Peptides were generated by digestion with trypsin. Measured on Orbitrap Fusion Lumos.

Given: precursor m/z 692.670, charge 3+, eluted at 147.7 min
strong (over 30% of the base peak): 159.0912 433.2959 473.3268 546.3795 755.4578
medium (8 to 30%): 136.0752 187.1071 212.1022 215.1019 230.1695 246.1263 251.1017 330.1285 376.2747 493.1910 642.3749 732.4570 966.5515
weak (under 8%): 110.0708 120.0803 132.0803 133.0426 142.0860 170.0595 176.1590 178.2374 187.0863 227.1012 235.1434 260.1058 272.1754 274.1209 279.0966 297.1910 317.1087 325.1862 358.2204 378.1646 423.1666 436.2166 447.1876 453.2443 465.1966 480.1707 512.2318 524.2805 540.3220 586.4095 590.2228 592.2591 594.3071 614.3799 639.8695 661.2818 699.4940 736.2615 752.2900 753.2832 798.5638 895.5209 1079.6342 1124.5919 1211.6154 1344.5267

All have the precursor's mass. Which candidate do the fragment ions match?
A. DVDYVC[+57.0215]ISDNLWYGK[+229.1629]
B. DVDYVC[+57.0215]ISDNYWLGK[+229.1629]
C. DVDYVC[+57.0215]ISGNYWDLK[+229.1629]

B, that is, DVDYVC[+57.0215]ISDNYWLGK[+229.1629]. How many b and y ions match? 10 for A, 13 for B and 8 for C.

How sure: 99%
Marked peaks: 133.0426 immonium C(cam) | 136.0752 immonium Y | 159.0912 immonium W | 187.1071 a2 | 215.1019 b2 | 230.1695 cleaved tag | 246.1263 C[+57.0215]I-CO internal | 251.1017 DY-CO internal | 260.1058 VC[+57.0215] internal | 274.1209 C[+57.0215]I internal | 279.0966 DY internal | 317.1087 SDN internal | 330.1285 b3 | 358.2204 y4-NH3(2+) | 376.2747 y1 | 378.1646 VDY internal | 423.1666 YVC[+57.0215] internal | 433.2959 y2 | 465.1966 a4 | 480.1707 SDNY internal | 493.1910 b4 | 546.3795 y3 | 592.2591 b5 | 732.4570 y4 | 752.2900 b6 | 895.5209 y5 | 1124.5919 y7 | 1211.6154 y8 | 1344.5267 b11